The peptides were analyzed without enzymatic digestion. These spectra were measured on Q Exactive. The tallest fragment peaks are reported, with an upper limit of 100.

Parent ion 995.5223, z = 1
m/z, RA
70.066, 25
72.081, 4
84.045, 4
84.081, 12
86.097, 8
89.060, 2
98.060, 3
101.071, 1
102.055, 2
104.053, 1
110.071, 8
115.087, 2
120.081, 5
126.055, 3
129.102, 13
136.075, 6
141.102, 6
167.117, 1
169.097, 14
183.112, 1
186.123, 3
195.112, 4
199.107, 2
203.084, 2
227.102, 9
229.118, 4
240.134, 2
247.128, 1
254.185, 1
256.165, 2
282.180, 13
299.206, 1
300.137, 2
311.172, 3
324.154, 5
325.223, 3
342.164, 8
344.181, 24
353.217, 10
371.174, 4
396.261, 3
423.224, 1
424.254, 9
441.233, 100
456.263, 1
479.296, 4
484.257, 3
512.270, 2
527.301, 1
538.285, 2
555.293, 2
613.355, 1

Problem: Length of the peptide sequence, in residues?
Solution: Its length is 10 residues.

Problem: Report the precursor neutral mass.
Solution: Multiplying (m/z − 1.00728) by 1 gives a neutral mass of 994.515 Da.

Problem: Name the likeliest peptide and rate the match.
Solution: AMPALAPPEV (confidence 0.99)

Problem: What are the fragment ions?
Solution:
247.128	y2
344.181	y3
441.233	y4
512.270	y5
203.084	b2
300.137	b3
371.174	b4
484.257	b5
555.293	b6
229.118	y2-H2O
423.224	y4-H2O
456.263	a5
527.301	a6
141.102	int(PA-CO)
167.117	int(PP-CO)
169.097	int(PA)
195.112	int(PP)
199.107	int(PE-CO)
227.102	int(PE)
256.165	int(ALA)
282.180	int(PAL)
324.154	int(PPE)
353.217	int(PALA)
70.066	imm(P)
72.081	imm(V)
84.045	imm(E-H2O)
86.097	imm(L/I)
102.055	imm(E)
104.053	imm(M)

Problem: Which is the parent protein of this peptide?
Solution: GTP-binding nuclear protein Ran (RAN, P62826), residues 178 to 187.

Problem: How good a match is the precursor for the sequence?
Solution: Error in ppm: -0.7 (calculated m/z 995.5230).

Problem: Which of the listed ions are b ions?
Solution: b2, b3, b4, b5 and b6.

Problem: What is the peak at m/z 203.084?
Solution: The peak at m/z 203.084 belongs to b2, i.e. the first 2 residues (AM), charge 1+.